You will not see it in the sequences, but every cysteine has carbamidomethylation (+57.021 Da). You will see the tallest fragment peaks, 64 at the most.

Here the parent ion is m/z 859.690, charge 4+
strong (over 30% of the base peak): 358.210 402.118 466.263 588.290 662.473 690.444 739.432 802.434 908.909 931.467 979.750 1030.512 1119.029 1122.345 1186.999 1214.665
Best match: ELLSSYEFNGDDIPIISGSALLAVETLTENPK
Estimated probability: 0.60
Other contenders: none in contention
Measured neutral mass: 3434.731 Da
Fragment ions: y(3) 358.210 | y(7) 802.434 | y(8) 931.467 | y(11) 1214.665

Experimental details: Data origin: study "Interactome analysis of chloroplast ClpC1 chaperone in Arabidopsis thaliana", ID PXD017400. Material from Arabidopsis thaliana was analysed. The sample: material: rosette leaf, StrepTactin affinity eluate. The protein sample was treated with trypsin for digestion. The instrument in this experiment was Q Exactive.